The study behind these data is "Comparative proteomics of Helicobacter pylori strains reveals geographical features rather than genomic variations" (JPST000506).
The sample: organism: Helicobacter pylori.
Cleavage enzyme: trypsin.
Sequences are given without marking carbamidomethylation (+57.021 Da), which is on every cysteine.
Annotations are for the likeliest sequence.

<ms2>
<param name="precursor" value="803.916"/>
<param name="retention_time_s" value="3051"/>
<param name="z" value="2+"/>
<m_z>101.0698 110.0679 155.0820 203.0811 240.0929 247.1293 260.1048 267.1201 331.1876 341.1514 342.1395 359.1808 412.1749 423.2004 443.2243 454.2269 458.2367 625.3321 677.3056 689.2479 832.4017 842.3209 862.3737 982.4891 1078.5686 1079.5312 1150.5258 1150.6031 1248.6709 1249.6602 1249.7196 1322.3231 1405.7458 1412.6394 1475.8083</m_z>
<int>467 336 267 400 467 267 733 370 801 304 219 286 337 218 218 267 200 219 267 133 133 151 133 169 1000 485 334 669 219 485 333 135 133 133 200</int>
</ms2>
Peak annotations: 101.0698 = immonium Q, 203.0811 = b2, 260.1048 = b3, 359.1808 = b4, 458.2367 = b5, 982.4891 = b10, 1248.6709 = y11
Call: MAGVVAPQDIVDYTK
ID confidence: probable
Intensity explained: 22%
Bonds covered: 5 of 14
Measured neutral mass: 1605.817 Da